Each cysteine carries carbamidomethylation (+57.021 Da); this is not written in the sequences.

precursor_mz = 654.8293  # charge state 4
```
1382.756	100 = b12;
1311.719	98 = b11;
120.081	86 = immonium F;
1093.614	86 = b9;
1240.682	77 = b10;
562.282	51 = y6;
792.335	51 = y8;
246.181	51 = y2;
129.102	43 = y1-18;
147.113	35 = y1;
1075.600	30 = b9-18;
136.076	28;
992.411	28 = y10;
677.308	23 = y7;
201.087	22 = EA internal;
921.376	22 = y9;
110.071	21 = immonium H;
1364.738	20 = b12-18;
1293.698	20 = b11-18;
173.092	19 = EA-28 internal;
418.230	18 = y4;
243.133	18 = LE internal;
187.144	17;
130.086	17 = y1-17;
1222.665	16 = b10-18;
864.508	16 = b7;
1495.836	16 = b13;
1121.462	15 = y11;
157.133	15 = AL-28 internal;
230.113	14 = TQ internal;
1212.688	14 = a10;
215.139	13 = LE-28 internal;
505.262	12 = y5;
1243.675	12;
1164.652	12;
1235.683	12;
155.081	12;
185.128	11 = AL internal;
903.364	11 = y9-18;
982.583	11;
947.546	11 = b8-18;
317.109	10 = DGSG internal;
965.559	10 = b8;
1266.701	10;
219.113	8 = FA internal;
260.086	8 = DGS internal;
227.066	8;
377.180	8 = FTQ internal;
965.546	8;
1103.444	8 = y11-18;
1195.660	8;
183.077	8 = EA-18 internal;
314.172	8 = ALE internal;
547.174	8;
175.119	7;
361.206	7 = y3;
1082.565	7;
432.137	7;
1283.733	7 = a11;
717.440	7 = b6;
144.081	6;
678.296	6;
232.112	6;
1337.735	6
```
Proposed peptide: KPLHQLFTQFAALEAEDDGSGDVK (confident)
Calculated monoisotopic mass: 2615.2867 Da; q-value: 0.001; Order not shown by the fragments: K1-L6

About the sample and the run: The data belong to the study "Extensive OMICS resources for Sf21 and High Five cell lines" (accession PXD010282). Species in the dataset: Spodoptera frugiperda and Trichoplusia ni. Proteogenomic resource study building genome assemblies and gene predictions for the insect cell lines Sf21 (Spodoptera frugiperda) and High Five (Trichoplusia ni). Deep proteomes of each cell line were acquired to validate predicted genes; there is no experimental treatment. Sample conditions: strain: Sf21; material: cells; extract: tryptic peptides, high pH reversed-phase prefractionated; method: MaxQuant Andromeda peak list, HCD FTMS. The protease used was trypsin. The peak lists were processed by MaxQuant, which moves fragments of known charge to their 1+ m/z.